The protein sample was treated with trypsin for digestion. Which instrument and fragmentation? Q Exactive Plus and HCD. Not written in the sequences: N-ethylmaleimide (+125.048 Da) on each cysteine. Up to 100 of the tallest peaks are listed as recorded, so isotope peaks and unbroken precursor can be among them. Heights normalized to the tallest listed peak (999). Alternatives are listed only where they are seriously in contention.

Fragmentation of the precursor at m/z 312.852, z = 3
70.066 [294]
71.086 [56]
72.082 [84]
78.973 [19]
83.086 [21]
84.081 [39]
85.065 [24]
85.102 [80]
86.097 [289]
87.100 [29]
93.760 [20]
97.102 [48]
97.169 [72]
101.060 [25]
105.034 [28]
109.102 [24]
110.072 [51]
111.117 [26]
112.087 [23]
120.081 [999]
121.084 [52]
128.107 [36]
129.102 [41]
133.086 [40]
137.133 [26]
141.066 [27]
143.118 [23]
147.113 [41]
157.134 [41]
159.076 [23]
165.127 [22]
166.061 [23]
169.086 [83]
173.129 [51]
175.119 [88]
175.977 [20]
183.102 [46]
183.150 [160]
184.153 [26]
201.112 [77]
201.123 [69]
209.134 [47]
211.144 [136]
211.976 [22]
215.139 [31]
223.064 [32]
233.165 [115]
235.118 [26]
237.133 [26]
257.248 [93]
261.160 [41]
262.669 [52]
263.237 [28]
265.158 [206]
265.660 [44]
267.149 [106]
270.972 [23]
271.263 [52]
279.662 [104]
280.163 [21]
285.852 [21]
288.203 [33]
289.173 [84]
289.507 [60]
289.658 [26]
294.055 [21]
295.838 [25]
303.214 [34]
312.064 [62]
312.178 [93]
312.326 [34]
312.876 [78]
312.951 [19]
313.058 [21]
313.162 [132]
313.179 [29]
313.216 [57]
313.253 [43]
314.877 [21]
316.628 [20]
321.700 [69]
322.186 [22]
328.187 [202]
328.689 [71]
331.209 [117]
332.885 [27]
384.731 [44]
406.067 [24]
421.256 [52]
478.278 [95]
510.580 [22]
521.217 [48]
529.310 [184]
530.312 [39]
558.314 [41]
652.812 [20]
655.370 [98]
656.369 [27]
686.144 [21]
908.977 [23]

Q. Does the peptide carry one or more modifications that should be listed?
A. None to report.

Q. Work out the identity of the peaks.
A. Imm-F = 120.081, Imm-P = 70.066, Imm-L/I = 86.097, y(5)++ = 328.187, int(PL-CO) = 183.150, int(PL) = 211.144, y(4)++ = 279.662, y(5) = 655.370, y(1) = 175.119, Imm-V = 72.082, y(7)+++ = 289.173, y(5)++ isotope = 328.689, y(7)+++ isotope = 289.507, y(3) = 421.256, Imm-F isotope = 121.084, Imm-H = 110.072, y(6)++ = 384.731, y(4) = 558.314, Imm-L/I isotope = 87.100, y(5) isotope = 656.369, int(HV) = 237.133, int(PL-CO) isotope = 184.153, int(PH) = 235.118, Imm-R-NH3 = 112.087, y(2) = 322.186, y(4)++ isotope = 280.163

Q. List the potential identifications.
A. APLPHVFR (prob. 0.99)